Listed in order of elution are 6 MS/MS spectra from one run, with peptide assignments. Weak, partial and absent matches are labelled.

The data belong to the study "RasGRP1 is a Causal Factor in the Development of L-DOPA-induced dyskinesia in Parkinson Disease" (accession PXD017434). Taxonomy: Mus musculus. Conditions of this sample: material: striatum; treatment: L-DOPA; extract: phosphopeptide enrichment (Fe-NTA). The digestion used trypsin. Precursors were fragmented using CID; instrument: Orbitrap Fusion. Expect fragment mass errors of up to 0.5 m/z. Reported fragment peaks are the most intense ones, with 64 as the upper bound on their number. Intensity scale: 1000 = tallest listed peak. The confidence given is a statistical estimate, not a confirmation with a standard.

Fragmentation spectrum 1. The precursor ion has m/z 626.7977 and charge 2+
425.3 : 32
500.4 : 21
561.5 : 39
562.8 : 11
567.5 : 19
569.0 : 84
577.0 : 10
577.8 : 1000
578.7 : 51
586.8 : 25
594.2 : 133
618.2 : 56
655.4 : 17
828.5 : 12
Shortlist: unassigned

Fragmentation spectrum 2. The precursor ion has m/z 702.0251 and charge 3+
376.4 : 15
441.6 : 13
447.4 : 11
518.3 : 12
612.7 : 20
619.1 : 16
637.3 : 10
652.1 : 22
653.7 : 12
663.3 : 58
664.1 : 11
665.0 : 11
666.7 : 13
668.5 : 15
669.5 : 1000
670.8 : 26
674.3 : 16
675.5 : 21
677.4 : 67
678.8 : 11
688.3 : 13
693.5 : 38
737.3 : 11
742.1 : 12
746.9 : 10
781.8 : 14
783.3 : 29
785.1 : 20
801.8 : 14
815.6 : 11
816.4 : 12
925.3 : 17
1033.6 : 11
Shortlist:
#1 (+229.16)-M(+15.99)YYRHIEDM(+15.99)EVK(+229.16) - about even
Peak identities:
675.5  a3
677.4  b8^2+
783.3  y10^2+

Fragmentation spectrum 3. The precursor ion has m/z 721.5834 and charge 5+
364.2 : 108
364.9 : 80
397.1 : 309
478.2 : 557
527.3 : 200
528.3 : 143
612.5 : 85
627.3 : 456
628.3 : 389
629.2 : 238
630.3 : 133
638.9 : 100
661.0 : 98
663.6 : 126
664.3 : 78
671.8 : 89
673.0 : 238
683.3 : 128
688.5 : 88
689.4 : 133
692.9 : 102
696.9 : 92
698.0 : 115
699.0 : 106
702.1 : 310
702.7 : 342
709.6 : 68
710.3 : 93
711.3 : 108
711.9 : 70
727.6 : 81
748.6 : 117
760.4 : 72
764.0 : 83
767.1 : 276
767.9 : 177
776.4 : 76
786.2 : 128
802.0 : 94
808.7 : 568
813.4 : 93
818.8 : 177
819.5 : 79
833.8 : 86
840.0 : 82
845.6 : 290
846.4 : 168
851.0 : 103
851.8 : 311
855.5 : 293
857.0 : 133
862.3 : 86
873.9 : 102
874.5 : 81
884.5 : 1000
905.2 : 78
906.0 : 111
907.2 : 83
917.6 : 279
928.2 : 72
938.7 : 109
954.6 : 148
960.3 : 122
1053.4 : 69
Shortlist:
#1 (+229.16)-VPSDVQVVQYQELK(+229.16)PDHSHS(+79.97)PYK(+229.16)R - more likely than not
#2 (+229.16)-VPSDVQVVQYQELK(+229.16)PDHS(+79.97)HSPYK(+229.16)R - less likely
Peak identities for the first candidate:
397.1  y4^2+
661.0  y8^2+
702.1  precursor-H3PO4^5+
727.6  b5
767.1  y10^2+
808.7  y15^3+
855.5  b6
884.5  y17^3+ or y18-H3PO4^3+
954.6  b7
1053.4  b8

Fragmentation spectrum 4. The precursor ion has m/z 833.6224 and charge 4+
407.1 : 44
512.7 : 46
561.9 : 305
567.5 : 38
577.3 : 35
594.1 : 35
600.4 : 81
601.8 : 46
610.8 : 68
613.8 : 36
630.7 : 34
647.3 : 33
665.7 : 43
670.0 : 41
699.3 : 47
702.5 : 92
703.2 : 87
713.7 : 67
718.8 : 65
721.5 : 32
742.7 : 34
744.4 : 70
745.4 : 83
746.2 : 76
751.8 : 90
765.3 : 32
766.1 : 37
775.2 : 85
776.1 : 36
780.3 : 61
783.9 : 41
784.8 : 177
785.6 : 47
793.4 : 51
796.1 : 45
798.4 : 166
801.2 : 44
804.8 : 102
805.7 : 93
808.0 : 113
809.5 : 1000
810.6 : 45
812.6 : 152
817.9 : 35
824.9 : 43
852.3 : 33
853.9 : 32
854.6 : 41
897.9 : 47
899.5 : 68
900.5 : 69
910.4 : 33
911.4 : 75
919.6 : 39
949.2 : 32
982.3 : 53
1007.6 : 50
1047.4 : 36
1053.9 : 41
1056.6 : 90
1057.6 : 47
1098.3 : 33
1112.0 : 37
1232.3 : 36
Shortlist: no reliable match

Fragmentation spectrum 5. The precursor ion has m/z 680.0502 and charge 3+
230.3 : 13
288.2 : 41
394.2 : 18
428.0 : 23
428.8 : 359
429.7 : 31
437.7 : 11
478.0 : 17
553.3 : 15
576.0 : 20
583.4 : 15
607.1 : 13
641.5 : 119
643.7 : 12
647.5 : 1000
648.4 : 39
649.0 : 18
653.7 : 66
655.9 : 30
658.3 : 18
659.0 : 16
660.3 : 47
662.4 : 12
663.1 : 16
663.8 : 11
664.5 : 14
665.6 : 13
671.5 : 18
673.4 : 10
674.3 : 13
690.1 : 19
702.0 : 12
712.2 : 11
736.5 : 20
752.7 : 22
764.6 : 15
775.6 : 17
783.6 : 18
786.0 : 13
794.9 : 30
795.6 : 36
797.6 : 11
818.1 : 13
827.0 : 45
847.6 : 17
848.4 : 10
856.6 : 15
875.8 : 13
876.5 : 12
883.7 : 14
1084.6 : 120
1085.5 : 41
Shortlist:
#1 (+229.16)-SK(+229.16)LS(+79.97)PVLDGVSELR - more likely than not
Peak identities:
288.2  y2
428.8  b4-H3PO4^2+
647.5  precursor-H3PO4^3+
660.3  y6
827.0  b12-H3PO4^2+
1084.6  y10
1085.5  y10 isotope

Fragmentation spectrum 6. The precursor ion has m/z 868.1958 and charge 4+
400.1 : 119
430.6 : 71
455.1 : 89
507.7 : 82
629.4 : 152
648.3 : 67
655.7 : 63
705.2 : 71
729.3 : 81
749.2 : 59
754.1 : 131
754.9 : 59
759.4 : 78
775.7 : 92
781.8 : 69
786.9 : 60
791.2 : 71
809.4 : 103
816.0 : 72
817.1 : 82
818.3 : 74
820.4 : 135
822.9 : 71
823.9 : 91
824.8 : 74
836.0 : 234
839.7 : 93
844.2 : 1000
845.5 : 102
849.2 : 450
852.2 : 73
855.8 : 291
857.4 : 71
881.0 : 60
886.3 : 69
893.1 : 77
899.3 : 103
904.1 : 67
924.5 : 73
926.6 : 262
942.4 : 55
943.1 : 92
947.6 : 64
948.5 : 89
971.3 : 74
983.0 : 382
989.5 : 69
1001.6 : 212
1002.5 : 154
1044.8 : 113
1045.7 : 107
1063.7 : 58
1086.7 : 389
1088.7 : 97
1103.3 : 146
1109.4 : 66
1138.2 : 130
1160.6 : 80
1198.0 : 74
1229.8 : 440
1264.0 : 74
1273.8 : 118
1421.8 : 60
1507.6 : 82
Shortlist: no reliable match